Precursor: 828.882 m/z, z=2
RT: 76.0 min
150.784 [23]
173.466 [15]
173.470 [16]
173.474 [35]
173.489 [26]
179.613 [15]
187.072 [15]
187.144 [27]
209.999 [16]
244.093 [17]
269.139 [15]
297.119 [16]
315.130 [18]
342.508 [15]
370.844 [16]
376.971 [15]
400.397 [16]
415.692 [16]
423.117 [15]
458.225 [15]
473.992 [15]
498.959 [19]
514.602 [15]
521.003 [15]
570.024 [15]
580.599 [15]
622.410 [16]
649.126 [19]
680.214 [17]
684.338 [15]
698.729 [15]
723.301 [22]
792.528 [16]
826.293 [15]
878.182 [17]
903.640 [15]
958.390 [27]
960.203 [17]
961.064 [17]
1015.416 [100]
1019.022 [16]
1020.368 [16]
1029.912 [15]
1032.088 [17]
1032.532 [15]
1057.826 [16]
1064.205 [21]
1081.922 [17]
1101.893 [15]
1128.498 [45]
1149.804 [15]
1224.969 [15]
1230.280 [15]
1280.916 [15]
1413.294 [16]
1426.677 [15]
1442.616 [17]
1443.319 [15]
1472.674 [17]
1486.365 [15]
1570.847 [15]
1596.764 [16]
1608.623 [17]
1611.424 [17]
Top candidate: TLNEAIGEYSSDAMR
Probability: 0.90
Alternative assignments: -
Modified residues: none | Theoretical neutral mass: 1655.7461 Da | Matched intensity: 19% | Backbone bonds with an ion: 5 of 14 | Organism: Chlamydomonas reinhardtii
Assignments: {"187.144": "a2", "458.225": "b4", "958.390": "y8", "1015.416": "y9", "1128.498": "y10", "1442.616": "y13"}

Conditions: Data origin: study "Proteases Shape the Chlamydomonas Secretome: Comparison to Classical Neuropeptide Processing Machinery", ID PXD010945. Species: Chlamydomonas reinhardtii. Sample conditions: material: soluble secretome of mating gametes; extract: SDS-PAGE gel slice, tryptic digest. Proteolysis: trypsin. MS instrument: Orbitrap Fusion.